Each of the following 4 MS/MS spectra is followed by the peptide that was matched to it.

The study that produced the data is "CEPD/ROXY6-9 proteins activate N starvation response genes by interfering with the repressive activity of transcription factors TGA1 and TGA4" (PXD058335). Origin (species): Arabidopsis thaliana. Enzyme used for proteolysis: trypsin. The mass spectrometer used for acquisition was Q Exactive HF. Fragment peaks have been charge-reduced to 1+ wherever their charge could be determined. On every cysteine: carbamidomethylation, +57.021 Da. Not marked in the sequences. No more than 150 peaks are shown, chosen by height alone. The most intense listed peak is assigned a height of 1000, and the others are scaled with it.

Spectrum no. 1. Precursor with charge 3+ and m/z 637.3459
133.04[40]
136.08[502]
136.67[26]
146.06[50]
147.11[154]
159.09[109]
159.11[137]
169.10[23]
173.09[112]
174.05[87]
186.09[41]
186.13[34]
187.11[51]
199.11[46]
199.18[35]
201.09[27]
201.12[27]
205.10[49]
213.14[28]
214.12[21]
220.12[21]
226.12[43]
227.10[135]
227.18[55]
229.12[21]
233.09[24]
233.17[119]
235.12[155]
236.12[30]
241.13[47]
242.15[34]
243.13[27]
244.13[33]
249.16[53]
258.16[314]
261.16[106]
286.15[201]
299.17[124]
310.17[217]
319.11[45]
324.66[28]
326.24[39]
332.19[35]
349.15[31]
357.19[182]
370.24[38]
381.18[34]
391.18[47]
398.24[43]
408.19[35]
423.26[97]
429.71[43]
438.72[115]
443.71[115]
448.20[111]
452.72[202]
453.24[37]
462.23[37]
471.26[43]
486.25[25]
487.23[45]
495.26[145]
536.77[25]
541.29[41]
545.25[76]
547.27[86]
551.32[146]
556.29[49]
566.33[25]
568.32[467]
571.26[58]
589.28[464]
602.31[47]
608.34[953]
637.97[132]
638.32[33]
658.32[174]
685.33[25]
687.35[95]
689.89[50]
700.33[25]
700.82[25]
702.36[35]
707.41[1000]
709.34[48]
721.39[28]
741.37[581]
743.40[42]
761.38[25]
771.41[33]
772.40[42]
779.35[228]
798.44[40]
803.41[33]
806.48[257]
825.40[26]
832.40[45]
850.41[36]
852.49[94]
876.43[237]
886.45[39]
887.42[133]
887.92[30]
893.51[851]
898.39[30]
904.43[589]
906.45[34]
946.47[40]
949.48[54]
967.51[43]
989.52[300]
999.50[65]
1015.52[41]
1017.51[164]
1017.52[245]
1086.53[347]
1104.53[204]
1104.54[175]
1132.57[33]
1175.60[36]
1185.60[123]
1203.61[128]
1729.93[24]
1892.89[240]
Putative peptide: AERPPW[Trp->Kynurenin]YLSVVGGALYK [strong]
Modifications: oxidation to kynurenine on W6 | Share of listed intensity explained: 56% | Observed mass: 1909.016 Da
Matched peaks: 707.41: y(7), 608.34: y(6), 893.51: y(9), 904.43: b(7), 741.37: b(6), 136.08: imm. Y, 1086.53: b(9)-H2O, 989.52: a(8), 806.48: y(8), 1017.52: b(8), 876.43: a(7), 310.17: y(2), 452.72: b(7)++, 357.19: b(3), 1104.54: b(9), 147.11: y(1), 551.32: y(5), 159.11: internal SV-CO, 1203.61: b(10), 299.17: internal GGAL, 1185.60: b(10)-H2O, 443.71: b(7)-H2O++, 173.09: a(2), 159.09: imm. W, 423.26: y(3), 999.50: b(8)-H2O, 187.11: internal SV, 602.31: b(10)++, 541.29: internal RPPW[Trp->Kynurenin], 186.09: internal GGA, 242.15: internal GAL, 201.09: b(2), 201.12: internal LS, 169.10: internal SV-H2O, 214.12: internal VGG

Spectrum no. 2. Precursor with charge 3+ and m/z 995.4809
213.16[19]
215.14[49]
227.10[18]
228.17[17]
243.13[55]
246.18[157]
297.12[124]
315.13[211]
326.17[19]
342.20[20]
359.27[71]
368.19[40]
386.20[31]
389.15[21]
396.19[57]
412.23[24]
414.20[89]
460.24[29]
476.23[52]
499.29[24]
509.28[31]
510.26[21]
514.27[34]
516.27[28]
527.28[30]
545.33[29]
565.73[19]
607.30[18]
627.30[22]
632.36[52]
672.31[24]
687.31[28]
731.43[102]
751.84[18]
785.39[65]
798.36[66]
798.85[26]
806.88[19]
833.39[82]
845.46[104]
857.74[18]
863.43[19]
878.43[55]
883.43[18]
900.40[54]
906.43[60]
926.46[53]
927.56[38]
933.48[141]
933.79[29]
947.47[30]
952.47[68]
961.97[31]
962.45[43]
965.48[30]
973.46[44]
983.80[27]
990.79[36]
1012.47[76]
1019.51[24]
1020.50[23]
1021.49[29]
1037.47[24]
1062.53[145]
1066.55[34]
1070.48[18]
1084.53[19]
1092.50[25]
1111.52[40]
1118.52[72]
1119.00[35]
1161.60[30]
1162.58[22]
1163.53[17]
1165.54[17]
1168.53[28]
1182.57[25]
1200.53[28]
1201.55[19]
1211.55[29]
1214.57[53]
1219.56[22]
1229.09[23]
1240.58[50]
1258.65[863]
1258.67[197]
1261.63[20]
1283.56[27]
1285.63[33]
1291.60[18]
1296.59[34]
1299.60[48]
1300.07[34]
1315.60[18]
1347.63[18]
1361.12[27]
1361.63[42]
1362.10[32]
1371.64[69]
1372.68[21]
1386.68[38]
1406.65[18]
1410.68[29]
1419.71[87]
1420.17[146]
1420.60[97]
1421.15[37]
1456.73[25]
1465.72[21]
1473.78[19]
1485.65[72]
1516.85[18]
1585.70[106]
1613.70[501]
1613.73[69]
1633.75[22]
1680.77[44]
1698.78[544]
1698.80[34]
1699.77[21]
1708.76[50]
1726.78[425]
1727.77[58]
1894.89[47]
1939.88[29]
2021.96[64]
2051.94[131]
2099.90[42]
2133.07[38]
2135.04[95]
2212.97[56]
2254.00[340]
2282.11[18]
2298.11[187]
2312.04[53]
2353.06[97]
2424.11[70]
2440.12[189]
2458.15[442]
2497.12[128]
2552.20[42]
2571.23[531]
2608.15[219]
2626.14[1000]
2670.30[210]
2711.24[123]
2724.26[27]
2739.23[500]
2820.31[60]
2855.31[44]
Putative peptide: EGQVLCYIEQLGGQIPVESDVSGEIVK with a potassium ion in place of a proton (+37.956 Da) (unlocalised) [strong]
Observed mass: 2983.421 Da
Matched peaks: 2626.14: b(24), 1258.65: y(12), 1698.78: a(15), 2571.23: y(23), 1613.70: b(14), 2739.23: b(25), 2458.15: y(22), 1726.78: b(15), 2254.00: b(20), 2608.15: b(24)-H2O, 315.13: b(3), 2670.30: y(24), 2440.12: b(22), 2298.11: y(21), 246.18: y(2), 1062.53: y(10), 933.48: y(9), 2051.94: b(18), 2497.12: b(23), 297.12: b(3)-H2O, 2711.24: a(25), 1585.70: a(14), 731.43: y(7), 2353.06: b(21), 2135.04: y(20), 414.20: b(4), 1485.65: b(13), 359.27: y(3), 952.47: y(26)+++, 2021.96: y(19), 2820.31: b(26)-H2O, 1727.77: b(15) isotope, 396.19: b(4)-H2O, 243.13: internal EI, 632.36: y(6), 1708.76: b(15)-H2O, 215.14: internal EI-CO, 509.28: b(5)-H2O, 386.20: a(4), 527.28: b(5), 1161.60: y(11), 545.33: y(5), 687.31: b(6), 499.29: a(5), 627.30: internal PVESDV, 510.26: b(5)-NH3, 1699.77: a(15) isotope, 342.20: internal EIV, 326.17: internal PVE, 213.16: internal VL, 228.17: y(2)-H2O

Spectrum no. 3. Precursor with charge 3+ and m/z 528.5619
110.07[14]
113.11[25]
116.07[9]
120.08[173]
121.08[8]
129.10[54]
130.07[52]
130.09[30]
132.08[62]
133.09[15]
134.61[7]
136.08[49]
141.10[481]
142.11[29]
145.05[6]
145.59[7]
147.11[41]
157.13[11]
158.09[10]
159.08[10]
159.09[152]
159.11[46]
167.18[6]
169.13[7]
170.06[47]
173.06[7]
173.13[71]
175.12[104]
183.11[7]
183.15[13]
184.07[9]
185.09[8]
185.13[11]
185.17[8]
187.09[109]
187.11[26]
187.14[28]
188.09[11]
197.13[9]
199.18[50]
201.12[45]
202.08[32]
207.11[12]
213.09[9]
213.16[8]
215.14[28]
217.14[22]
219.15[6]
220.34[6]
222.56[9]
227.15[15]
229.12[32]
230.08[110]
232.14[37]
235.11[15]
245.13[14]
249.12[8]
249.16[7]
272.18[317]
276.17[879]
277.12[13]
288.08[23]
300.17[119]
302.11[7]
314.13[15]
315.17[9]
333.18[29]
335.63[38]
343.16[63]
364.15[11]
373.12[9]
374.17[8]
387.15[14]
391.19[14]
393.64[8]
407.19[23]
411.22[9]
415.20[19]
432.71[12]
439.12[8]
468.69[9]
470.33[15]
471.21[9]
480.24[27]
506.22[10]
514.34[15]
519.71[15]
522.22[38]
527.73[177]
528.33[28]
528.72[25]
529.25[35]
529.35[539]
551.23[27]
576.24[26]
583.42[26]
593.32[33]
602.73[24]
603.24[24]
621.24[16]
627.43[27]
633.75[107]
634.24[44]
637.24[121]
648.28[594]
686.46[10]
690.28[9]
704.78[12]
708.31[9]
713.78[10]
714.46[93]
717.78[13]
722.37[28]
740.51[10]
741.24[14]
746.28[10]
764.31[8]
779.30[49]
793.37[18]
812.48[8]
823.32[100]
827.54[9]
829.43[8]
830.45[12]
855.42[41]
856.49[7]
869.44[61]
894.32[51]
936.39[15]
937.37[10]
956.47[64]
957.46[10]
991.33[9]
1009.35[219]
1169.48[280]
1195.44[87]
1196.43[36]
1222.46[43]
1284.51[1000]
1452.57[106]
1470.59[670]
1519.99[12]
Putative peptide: LWDDGVIDPCDTR with a sodium ion in place of a proton (+21.982 Da); the site is not settled [strong]
Observed mass: 1582.664 Da
Matched peaks: 1284.51: y(11), 276.17: y(2), 1470.59: y(12), 648.28: y(5), 272.18: a(2), 1169.48: y(10), 159.09: imm. W, 300.17: b(2), 633.75: y(11)-H2O++, 1452.57: y(12)-H2O, 175.12: y(1), 201.12: internal ID-CO, 229.12: internal ID, 551.23: y(4), 576.24: y(10)-H2O++, 407.19: internal D[Cation:Na]GVI, 415.20: b(3), 391.19: y(3), 158.09: y(1)-NH3, 746.28: y(6)-NH3, 690.28: b(6)-H2O, 213.09: internal DP, 185.09: internal DP-CO, 185.17: internal VI-CO, 374.17: y(3)-NH3, 213.16: internal VI, 302.11: internal WD

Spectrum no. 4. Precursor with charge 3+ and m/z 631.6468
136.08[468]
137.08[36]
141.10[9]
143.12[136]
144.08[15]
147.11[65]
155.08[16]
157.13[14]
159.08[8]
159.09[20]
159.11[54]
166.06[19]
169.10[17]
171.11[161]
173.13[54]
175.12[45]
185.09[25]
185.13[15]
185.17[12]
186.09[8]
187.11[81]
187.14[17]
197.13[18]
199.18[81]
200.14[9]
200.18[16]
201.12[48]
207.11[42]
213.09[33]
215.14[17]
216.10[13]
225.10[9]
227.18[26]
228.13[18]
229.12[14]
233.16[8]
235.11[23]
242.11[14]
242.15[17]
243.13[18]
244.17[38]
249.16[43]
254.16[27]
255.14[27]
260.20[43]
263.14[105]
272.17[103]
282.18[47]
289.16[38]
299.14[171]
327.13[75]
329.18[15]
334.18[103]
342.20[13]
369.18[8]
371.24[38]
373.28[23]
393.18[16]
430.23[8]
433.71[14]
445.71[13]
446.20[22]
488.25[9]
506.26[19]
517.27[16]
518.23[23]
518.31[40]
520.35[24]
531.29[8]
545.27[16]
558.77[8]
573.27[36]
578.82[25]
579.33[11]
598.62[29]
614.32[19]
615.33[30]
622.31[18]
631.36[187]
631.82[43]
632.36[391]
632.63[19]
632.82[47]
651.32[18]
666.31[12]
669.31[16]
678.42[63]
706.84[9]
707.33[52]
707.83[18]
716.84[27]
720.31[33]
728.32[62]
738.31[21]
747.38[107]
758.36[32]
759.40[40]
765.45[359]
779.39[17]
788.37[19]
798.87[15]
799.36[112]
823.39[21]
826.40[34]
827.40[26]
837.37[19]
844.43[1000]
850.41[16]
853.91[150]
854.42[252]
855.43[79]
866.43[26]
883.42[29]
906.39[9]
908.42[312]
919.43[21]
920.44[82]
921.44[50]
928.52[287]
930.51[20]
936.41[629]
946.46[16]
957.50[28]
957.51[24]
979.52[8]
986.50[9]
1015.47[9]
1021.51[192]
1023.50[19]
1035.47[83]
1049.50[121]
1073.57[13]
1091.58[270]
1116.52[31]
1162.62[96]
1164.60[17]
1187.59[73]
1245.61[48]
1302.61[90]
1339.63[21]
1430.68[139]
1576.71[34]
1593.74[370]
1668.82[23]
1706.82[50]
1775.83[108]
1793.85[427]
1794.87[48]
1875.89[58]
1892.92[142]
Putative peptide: VSLYQDAHIPDNFVPR, carrying a sodium ion in place of a proton (+21.982 Da) at an undetermined site [strong]
Observed mass: 1891.919 Da
Matched peaks: 844.43: y(7), 936.41: b(8), 136.08: imm. Y, 1793.85: y(15), 1593.74: y(13), 908.42: a(8), 854.42: y(14)++ isotope, 1021.51: a(9), 853.91: y(14)++, 1892.92: prec, 1430.68: y(12), 1049.50: b(9), 799.36: b(7), 1775.83: y(15)-H2O, 747.38: y(6), 272.17: y(2), 1302.61: y(11), 187.11: b(2), 327.13: internal PDN, 728.32: b(6), 159.11: a(2), 173.13: internal SL-CO, 707.33: y(12)-NH3++, 1706.82: y(14), 201.12: internal SL, 1794.87: y(15) isotope, 282.18: b(3)-H2O, 175.12: y(1), 518.31: y(4), 371.24: y(3), 137.08: imm. Y isotope, 573.27: internal PDNFV, 1576.71: y(13)-NH3, 213.09: internal PD, 615.33: y(5)-NH3, 255.14: y(2)-NH3, 254.16: y(2)-H2O, 185.09: internal PD-CO, 957.51: y(8), 788.37: y(13)-H2O++, 197.13: internal VP, 169.10: b(2)-H2O, 706.84: y(12)-H2O++